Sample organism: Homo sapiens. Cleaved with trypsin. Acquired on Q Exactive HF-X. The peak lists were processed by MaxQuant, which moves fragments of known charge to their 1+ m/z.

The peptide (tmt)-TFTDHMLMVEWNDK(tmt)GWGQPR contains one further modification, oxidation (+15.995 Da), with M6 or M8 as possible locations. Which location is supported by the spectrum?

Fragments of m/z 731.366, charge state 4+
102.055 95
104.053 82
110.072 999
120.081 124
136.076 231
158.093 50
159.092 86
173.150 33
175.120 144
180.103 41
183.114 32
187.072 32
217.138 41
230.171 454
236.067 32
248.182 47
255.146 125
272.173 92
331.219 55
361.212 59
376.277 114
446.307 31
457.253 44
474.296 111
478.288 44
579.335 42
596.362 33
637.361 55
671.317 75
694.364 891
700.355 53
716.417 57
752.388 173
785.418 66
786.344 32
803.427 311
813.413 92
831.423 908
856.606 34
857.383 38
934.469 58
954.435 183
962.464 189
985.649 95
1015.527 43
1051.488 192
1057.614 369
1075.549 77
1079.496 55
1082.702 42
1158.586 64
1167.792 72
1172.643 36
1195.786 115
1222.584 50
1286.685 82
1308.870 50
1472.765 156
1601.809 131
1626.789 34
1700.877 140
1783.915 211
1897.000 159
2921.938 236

The answer is M8, corresponding to (tmt)-TFTDHMLM(ox)VEWNDK(tmt)GWGQPR. The ion evidence from b6 at 962.464 and b7 at 1075.549 matches a modified M8 and not a modification on M6.

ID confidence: confident, 99%
Matched peaks: [(102.055, "immonium E"), (104.053, "immonium M"), (110.072, "immonium H"), (120.081, "immonium F"), (158.093, "y1-NH3"), (159.092, "immonium W"), (175.120, "y1"), (230.171, "tag ion"), (255.146, "y2-NH3"), (272.173, "y2"), (331.219, "b1"), (457.253, "y4"), (478.288, "b2"), (579.335, "b3"), (694.364, "b4"), (700.355, "y6"), (803.427, "a5"), (813.413, "b5-H2O"), (831.423, "b5"), (934.469, "a6"), (962.464, "b6"), (1057.614, "y7"), (1075.549, "b7"), (1158.586, "b8-CH4SO"), (1172.643, "y8"), (1222.584, "b8"), (1286.685, "y9"), (1472.765, "y10"), (1601.809, "y11"), (1700.877, "y12"), (1783.915, "y13-CH4SO"), (1897.000, "y14-CH4SO")]